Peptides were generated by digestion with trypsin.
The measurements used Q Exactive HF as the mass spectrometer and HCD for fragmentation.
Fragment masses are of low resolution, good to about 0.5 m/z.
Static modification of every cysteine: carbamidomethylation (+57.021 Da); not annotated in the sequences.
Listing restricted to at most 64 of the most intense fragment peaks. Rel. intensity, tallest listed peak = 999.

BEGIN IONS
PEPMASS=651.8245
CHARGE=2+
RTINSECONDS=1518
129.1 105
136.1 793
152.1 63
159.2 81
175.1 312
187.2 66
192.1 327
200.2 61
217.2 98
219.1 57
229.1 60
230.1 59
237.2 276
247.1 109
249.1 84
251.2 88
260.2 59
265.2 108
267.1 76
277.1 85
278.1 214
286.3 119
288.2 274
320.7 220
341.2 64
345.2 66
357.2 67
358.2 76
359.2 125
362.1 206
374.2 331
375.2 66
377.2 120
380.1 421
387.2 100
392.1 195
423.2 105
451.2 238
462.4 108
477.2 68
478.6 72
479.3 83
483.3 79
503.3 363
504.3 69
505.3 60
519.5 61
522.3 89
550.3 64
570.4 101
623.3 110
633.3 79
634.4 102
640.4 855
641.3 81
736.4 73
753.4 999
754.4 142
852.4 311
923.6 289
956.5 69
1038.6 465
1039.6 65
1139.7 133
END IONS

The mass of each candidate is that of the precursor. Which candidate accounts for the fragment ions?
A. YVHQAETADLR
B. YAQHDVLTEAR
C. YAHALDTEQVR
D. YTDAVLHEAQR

Option D, YTDAVLHEAQR.

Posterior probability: 99%
Fragment ions:
175.1: y1 +R
374.2: y3 +AQ
503.3: y4 +E
640.4: y5 +H
320.7: y5(2+)
753.4: y6 +L
377.2: y6(2+)
852.4: y7 +V
923.6: y8 +A
462.4: y8(2+)
1038.6: y9 +D
1139.7: y10 +T
570.4: y10(2+)
265.2: b2 +YT
380.1: b3 +D
451.2: b4 +A
550.3: b5 +V
357.2: y3-17
623.3: y5-17
736.4: y6-17
247.1: b2-18
362.1: b3-18
237.2: a2
423.2: a4
522.3: a5
375.2: y3 iso1
504.3: y4 iso1
641.3: y5 iso1
754.4: y6 iso1
1039.6: y9 iso1